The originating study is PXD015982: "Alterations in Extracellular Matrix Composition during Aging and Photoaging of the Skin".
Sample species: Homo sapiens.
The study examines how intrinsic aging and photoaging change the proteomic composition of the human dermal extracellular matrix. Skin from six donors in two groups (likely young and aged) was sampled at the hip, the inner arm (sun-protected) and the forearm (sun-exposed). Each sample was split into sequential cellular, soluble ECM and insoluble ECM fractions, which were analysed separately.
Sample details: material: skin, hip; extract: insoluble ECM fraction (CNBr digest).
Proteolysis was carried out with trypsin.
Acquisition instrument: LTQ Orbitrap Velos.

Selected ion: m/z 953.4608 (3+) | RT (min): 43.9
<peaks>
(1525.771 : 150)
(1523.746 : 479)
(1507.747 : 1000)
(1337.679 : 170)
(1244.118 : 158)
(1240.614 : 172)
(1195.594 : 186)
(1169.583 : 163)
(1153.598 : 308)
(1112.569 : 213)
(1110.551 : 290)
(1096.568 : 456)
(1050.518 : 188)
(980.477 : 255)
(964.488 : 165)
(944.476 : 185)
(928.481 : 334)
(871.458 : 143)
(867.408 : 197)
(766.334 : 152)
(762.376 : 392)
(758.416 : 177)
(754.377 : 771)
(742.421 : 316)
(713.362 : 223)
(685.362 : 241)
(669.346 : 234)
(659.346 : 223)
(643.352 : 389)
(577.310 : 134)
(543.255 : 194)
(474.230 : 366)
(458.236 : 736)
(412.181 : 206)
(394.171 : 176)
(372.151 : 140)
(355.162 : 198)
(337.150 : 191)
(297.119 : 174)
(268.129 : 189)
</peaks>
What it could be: unassigned